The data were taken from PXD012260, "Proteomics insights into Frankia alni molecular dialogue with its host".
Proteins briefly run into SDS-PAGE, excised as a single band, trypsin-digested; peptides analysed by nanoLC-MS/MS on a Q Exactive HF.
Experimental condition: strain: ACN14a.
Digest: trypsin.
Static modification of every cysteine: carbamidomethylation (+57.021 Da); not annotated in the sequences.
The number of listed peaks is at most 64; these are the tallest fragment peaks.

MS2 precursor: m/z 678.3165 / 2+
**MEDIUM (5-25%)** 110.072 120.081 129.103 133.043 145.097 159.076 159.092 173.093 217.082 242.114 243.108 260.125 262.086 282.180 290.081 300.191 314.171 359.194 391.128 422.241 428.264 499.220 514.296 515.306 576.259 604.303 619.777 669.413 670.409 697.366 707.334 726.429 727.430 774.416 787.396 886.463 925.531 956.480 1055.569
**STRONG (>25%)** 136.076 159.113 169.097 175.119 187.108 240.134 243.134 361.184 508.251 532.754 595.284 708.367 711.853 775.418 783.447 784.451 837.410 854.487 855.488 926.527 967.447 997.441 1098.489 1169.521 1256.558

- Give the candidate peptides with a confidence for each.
  VSATCELSFGER
Chance of being right: 0.99

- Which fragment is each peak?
  120.081 imm F, 133.043 imm C(cam), 145.097 int(AT-CO), 159.076 int(SA), 159.113 a2, 169.097 b2-H2O, 173.093 int(AT), 175.119 y1, 187.108 b2, 240.134 b3-H2O, 242.114 int(SAT-H2O), 243.134 int(EL), 260.125 int(SAT), 262.086 int(TC), 290.081 int(CE), 359.194 b4, 361.184 y3, 391.128 int(TCE), 499.220 y8++, 508.251 y4, 576.259 y10-H2O++, 595.284 y5, 619.777 y11-H2O++, 708.367 y6, 837.410 y7, 997.441 y8, 1098.489 y9, 1169.521 y10, 1256.558 y11
Likely interfering peptide: SVLEAAGGPGVAAVR, 2+, precursor 677.38. Ions: 300.191 b3, 726.429 y8, 783.447 y9, 854.487 y10